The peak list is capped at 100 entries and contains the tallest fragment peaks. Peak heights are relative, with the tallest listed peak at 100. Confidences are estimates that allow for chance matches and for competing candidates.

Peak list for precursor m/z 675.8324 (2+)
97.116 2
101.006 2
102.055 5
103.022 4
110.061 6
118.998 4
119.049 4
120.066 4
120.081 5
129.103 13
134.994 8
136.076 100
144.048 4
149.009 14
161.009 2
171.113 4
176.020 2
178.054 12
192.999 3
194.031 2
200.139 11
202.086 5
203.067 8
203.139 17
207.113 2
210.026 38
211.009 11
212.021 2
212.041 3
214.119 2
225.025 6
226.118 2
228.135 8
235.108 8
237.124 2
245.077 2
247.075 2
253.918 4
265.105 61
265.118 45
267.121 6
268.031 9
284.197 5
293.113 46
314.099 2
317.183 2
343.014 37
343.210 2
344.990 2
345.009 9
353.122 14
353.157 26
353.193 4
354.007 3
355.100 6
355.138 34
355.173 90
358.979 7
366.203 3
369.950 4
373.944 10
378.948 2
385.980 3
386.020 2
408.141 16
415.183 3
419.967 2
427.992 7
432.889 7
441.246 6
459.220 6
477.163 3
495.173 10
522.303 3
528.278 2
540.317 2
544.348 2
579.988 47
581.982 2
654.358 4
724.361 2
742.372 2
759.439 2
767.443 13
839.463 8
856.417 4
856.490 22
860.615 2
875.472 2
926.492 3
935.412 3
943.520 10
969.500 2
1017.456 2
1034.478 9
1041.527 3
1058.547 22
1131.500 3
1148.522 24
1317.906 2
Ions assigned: 203.139: y_2, 317.183: y_3, 544.348: y_5, 759.439: y_7, 856.490: y_8, 943.520: y_9, 1058.547: y_10, 293.113: b_2, 408.141: b_3, 495.173: b_4, 935.412: b_8, 1034.478: b_9, 1148.522: b_10, 839.463: y_8-NH3, 926.492: y_9-NH3, 1041.527: y_10-NH3, 477.163: b_4-H2O, 1017.456: b_9-NH3, 1131.500: b_10-NH3, 265.118: a_2, 441.246: internal-PTNK, 540.317: internal-PTNKV, 654.358: internal-PTNKVN, 102.055: imm E, 136.076: imm Y
Sequence: YEDSPTNKVNLA (firm, 99%)
Modifications: none
Formula: C58H91N15O22
Monoisotopic mass: 1349.6463 Da
Error: +2.9 ppm
Cleavages seen: 8 of 11
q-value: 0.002
Source protein: Peroxiredoxin-5 (GEV33_002862, A0A8J6HSB9)
Location: 15-26
Taxon: Tenebrio molitor
Measured neutral mass: 1349.650 Da

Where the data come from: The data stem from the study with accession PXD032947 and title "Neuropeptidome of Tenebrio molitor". Taxon: Tenebrio molitor. No protease digestion was performed before the peptides were measured. Instrument: Q Exactive.